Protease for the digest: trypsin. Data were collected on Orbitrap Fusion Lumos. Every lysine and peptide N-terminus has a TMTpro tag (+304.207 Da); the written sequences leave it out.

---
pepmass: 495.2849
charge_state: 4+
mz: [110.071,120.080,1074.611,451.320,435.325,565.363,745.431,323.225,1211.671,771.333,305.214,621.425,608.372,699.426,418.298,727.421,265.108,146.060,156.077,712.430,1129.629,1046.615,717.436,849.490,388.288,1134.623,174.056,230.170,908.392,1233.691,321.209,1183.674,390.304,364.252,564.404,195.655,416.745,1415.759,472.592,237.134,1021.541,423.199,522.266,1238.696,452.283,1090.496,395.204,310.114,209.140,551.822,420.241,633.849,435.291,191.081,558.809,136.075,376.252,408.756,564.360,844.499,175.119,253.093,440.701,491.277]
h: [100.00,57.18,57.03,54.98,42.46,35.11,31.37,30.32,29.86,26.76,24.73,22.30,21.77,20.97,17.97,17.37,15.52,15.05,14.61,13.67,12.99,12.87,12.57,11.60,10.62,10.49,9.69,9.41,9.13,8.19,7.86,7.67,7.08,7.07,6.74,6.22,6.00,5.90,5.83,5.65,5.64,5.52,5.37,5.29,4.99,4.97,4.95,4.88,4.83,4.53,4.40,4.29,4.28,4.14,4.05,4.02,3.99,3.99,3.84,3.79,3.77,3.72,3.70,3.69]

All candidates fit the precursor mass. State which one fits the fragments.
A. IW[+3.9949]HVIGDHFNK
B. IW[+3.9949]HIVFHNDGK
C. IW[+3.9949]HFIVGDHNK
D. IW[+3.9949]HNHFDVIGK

A, namely IW[+3.9949]HVIGDHFNK.

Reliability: 0.90
Matched peaks:
110.071: immonium H
120.080: immonium F
209.140: int. HV-CO
237.134: int. HV
253.093: int. DH
305.214: intact tag
310.114: int. GDH
390.304: a1
418.298: b1
423.199: int. IGDH
451.320: y1
558.809: y7-H2O²⁺
565.363: y2
608.372: b2
633.849: b8²⁺
712.430: y3
717.436: a3
727.421: b3-H2O
745.431: b3
844.499: b4
849.490: y4
1021.541: y6
1129.629: b7
1134.623: y7
1233.691: y8